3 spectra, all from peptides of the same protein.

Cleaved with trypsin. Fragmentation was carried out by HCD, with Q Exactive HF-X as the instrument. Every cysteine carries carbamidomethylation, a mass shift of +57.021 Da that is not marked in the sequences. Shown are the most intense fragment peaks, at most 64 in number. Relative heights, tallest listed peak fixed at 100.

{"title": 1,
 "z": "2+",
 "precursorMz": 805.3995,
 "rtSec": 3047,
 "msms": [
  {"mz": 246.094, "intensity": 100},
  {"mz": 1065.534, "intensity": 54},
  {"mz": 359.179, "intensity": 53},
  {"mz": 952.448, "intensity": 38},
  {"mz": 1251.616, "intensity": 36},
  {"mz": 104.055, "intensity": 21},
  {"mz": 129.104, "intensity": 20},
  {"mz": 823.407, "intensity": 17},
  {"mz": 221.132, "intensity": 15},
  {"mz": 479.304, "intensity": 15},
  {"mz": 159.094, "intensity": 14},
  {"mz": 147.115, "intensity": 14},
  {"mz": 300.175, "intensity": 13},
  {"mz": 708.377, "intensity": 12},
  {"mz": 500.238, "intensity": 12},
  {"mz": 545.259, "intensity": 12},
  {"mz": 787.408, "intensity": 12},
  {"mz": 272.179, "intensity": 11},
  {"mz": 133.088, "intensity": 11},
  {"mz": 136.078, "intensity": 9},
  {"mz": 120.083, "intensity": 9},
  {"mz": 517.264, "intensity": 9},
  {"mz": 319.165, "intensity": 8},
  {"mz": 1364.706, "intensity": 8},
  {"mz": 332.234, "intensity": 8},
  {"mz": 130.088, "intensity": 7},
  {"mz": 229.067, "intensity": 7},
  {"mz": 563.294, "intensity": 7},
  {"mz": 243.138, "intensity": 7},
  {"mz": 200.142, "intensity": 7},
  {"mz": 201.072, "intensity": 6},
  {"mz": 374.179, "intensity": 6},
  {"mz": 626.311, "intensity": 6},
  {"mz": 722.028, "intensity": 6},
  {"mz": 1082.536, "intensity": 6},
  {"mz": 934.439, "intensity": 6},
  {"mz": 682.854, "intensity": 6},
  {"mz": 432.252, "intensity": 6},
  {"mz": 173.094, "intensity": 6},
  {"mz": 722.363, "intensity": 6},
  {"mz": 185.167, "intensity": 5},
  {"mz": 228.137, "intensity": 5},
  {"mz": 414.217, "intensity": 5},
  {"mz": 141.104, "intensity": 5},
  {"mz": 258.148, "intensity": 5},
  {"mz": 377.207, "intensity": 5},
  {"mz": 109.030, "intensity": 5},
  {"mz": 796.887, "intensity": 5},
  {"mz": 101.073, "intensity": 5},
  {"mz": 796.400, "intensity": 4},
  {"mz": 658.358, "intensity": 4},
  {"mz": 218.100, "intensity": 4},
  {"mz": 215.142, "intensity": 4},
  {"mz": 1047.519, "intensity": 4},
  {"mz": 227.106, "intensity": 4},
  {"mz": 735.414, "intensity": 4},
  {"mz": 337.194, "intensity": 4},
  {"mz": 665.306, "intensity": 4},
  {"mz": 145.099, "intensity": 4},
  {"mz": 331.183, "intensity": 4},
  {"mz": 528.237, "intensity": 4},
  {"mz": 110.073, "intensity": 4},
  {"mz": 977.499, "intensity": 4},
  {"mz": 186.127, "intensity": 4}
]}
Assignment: MNLWLEDNDFGKK
Match probability: 99%
Peak labels:
immonium M: 104.055
immonium F: 120.083
y1-18: 129.104
y1-17: 130.088
y1: 147.115
immonium W: 159.094
int(GK): 186.127
int(NL-28): 200.142
int(LE-28): 215.142
a2: 218.100
int(NL): 228.137
b2-17: 229.067
int(LE): 243.138
b2: 246.094
int(LW-28): 272.179
int(LW): 300.175
a3: 331.183
y3: 332.234
b3: 359.179
int(NLW): 414.217
y4: 479.304
a4: 517.264
b4-17: 528.237
b4: 545.259
y10^2: 626.311
y11^2: 682.854
y6: 708.377
precursor-18^2: 796.400
precursor-17^2: 796.887
y7: 823.407
y8-18: 934.439
y8: 952.448
y9-18: 1047.519
y9: 1065.534
y10: 1251.616
y11: 1364.706

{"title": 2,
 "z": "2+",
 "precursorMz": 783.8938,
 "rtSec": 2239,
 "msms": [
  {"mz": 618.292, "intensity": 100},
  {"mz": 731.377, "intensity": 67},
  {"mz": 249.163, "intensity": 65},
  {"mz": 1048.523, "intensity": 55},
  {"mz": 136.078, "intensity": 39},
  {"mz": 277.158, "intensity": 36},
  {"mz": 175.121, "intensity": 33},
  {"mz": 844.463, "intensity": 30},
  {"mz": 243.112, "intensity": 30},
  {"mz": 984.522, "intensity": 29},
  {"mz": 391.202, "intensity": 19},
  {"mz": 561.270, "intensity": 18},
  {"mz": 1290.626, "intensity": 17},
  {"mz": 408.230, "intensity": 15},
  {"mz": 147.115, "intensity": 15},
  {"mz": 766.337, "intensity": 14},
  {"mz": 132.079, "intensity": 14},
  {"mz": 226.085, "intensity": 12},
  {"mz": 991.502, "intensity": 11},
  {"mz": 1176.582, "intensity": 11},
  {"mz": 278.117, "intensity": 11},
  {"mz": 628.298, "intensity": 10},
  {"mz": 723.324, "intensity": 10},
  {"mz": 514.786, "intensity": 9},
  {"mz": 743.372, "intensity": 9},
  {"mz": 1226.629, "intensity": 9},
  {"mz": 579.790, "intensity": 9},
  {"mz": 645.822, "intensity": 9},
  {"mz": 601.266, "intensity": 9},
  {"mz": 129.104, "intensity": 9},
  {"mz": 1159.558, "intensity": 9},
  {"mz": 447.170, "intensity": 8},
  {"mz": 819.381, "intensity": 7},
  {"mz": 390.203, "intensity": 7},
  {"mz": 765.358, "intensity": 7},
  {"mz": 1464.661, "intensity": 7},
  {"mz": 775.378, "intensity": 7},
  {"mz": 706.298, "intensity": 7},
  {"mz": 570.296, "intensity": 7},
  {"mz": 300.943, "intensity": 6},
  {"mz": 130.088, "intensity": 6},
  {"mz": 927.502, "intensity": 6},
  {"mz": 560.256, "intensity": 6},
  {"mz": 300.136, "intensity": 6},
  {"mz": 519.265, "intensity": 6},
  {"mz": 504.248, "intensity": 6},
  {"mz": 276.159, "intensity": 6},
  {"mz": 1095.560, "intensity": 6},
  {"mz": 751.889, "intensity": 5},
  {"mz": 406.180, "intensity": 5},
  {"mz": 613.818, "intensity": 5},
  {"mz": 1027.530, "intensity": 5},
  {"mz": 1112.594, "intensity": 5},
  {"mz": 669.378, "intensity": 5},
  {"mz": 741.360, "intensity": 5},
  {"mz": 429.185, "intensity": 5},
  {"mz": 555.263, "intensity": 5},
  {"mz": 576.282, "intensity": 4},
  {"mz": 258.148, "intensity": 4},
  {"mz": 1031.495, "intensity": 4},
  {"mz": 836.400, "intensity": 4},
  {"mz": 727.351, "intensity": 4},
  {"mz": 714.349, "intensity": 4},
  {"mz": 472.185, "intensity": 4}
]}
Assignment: LYNQGM[+15.9949]ILGGNNEK
Match probability: 99%
Peak labels:
y1-18: 129.104
y1-17: 130.088
immonium Y: 136.078
y1: 147.115
int(NQ): 243.112
a2: 249.163
y2-18: 258.148
y2: 276.159
b2: 277.158
int(YN): 278.117
int(NQG): 300.136
y3: 390.203
b3: 391.202
int(YNQ): 406.180
int(NQGM[+15.9949]): 447.170
y4: 504.248
b4: 519.265
y5: 561.270
b5: 576.282
y11-18^2: 579.790
y6-17: 601.266
y12-64^2: 613.818
y6: 618.292
y12^2: 645.822
b6-17: 706.298
y7-17: 714.349
b6: 723.324
y13^2: 727.351
y7: 731.377
precursor-64^2: 751.889
precursor-17^2: 775.378
b7-17: 819.381
b7: 836.400
y8: 844.463
y9-64: 927.502
y10-64: 984.522
y9: 991.502
y10-17: 1031.495
y10: 1048.523
y11: 1176.582
y12-64: 1226.629
y12: 1290.626

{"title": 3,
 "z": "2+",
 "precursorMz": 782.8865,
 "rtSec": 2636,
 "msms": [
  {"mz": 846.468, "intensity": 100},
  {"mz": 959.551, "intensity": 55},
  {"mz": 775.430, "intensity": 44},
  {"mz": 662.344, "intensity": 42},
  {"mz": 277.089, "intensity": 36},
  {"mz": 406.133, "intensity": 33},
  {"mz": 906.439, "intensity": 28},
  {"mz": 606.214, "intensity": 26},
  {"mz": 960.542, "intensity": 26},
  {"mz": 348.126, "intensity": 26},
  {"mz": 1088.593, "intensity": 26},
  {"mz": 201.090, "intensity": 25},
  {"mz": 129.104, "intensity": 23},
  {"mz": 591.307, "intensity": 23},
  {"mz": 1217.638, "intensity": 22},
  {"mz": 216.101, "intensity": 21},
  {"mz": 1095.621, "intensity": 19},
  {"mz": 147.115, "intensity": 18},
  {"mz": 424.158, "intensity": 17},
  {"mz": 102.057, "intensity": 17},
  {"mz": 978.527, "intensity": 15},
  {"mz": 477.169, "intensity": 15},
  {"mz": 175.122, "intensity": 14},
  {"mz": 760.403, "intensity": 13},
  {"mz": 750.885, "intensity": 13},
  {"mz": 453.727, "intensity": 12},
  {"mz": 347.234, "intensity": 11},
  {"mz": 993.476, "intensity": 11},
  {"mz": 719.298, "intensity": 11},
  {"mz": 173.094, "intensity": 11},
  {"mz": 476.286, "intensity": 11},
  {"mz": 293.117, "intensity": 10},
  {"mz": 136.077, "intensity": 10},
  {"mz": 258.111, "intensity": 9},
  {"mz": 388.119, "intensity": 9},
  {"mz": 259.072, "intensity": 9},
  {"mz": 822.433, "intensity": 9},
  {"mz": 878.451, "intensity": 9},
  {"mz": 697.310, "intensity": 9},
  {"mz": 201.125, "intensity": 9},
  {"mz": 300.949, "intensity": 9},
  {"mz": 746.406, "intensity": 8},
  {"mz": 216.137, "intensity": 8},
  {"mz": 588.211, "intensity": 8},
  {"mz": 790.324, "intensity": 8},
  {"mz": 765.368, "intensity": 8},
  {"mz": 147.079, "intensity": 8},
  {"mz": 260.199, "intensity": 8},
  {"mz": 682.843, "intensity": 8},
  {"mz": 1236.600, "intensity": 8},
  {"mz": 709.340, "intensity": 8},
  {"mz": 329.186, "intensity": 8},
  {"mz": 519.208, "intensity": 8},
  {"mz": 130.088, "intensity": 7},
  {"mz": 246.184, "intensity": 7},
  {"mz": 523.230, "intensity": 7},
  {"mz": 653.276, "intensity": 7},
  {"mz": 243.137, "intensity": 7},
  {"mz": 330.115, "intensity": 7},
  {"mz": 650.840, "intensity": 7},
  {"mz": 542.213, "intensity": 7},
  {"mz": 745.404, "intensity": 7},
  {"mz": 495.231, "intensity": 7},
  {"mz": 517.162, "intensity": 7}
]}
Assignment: AEM[+15.9949]EEIALADETVK
Match probability: 99%
Peak labels:
immonium E: 102.057
y1-18: 129.104
y1-17: 130.088
y1: 147.115
a2: 173.094
b2: 201.090
int(TV): 201.125
int(EI): 243.137
y2: 246.184
int(EM[+15.9949]): 277.089
b3-18: 330.115
y3: 347.234
b3: 348.126
int(EM[+15.9949]E-18): 388.119
int(EM[+15.9949]E): 406.133
b4: 477.169
b5-64: 542.213
b5-18: 588.211
y5: 591.307
b5: 606.214
y12-64^2: 650.840
y6: 662.344
y12^2: 682.843
b6: 719.298
precursor-64^2: 750.885
y7: 775.430
y8: 846.468
y9: 959.551
y10: 1088.593
y11: 1217.638

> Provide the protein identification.
Leucine--tRNA ligase (leuS, A0AAW8RHJ0, Carnobacterium divergens).

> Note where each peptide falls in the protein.
MNLWLEDNDFGKK (394-406), LYNQGMILGGNNEK (563-576), AEMEEIALADETVK (767-780).

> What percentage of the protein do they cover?
The peptides include 41 of the 804 residues of the protein (5%).